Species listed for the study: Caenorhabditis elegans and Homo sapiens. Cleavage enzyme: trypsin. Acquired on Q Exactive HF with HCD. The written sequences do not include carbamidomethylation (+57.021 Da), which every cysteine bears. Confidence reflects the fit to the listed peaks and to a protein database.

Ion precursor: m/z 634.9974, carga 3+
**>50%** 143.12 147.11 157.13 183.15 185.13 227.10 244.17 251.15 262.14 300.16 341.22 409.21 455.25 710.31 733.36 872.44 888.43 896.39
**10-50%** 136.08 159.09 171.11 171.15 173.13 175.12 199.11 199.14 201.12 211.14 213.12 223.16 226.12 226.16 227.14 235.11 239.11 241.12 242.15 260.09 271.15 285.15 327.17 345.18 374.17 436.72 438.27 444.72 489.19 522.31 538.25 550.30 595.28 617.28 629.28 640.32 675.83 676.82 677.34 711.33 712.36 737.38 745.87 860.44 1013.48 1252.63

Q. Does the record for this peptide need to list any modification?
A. No modification to report.

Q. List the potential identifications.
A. LADLHTVEDERWPPPK
How sure: 99%

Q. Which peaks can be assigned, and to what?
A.
y1	147.11
y2	244.17
y3	341.22
y3++	171.11
y4	438.27
y7++	455.25
y10	1252.63
y11++	677.34
y12++	745.87
b2	185.13
b3	300.16
b5	550.30
b11++	640.32
b12++	733.36
y2-H2O	226.16
y2-NH3	227.14
a2	157.13
a5	522.31
imm(W)	159.09

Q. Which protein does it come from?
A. Large ribosomal subunit protein mL41 (mrpl-41, P90993, Caenorhabditis elegans), residues 138 to 153.

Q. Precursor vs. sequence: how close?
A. Using the theoretical m/z of 634.9951, one obtains an error of +3.6 ppm.

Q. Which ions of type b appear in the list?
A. b2, b3, b5, b11 and b12.

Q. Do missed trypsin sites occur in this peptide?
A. No cut occurred after R11, so the count is 1.